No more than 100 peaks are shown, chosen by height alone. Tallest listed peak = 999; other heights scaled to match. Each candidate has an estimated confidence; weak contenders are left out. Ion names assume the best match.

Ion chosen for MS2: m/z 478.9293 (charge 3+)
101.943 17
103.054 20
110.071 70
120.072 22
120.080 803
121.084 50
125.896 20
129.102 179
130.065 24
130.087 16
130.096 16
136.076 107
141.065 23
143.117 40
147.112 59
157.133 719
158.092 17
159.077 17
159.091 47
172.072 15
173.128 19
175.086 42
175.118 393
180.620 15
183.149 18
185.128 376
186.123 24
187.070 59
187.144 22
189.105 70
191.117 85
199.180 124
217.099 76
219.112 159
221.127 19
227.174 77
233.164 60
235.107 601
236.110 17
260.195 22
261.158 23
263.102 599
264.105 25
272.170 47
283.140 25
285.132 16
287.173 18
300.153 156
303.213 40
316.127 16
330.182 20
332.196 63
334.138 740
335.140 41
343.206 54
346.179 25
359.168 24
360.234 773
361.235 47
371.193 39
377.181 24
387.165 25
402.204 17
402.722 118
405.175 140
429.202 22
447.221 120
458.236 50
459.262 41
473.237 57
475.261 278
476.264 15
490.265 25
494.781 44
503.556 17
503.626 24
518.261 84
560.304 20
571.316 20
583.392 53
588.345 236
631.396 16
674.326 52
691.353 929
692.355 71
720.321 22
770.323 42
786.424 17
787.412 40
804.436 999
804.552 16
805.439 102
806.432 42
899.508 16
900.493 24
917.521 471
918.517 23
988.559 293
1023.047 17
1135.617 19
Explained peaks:
* 175.118 = y1
* 303.213 = y2
* 360.234 = y3
* 180.620 = y3^2+
* 475.261 = y4
* 588.345 = y5
* 691.353 = y6
* 346.179 = y6^2+
* 804.436 = y7
* 402.722 = y7^2+
* 917.521 = y8
* 459.262 = y8^2+
* 988.559 = y9
* 494.781 = y9^2+
* 1135.617 = y10
* 185.128 = b2
* 300.153 = b3
* 447.221 = b4
* 518.261 = b5
* 158.092 = y1-17
* 343.206 = y3-17
* 458.236 = y4-17
* 571.316 = y5-17
* 674.326 = y6-17
* 786.424 = y7-18
* 787.412 = y7-17
* 899.508 = y8-18
* 900.493 = y8-17
* 157.133 = a2
* 490.265 = a5
* 159.077 = internal AD-28
* 186.123 = internal GK
* 187.070 = internal AD
* 189.105 = internal LC-28
* 191.117 = internal FA-28
* 199.180 = internal LL-28
* 217.099 = internal LC
* 219.112 = internal FA
* 227.174 = internal LL
* 235.107 = internal DF-28
* 263.102 = internal DF
* 330.182 = internal LLC
* 332.196 = internal FAL
* 334.138 = internal ADF
* 405.175 = internal ADFA
* 120.080 = immonium F
* 121.084 = immonium F isotope
* 236.110 = internal DF-28 isotope
* 264.105 = internal DF isotope
* 335.140 = internal ADF isotope
* 361.235 = y3 isotope
* 476.264 = y4 isotope
* 692.355 = y6 isotope
* 805.439 = y7 isotope
* 918.517 = y8 isotope
Assignment: LADFALLCLDGKR - high
Elemental formula: C64H107N17O18S
Calculated monoisotopic mass: 1433.7701 Da
Precursor error: -2.8 ppm
Explained intensity: 88%
Bond coverage: 11 of 12
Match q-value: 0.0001
Protein: Lactotransferrin (LTF, P02788)
Location: 587-599
Organism: Homo sapiens
Measured neutral mass: 1433.766 Da
Residues whose order the peaks leave open: L1-A2

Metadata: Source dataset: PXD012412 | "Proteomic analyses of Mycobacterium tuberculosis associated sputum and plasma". The study covers Mycobacterium tuberculosis and Homo sapiens. Recorded for this sample: extract: FASP tryptic digest. Cleaved with trypsin. Fragmentation was carried out by HCD, with Q Exactive as the instrument.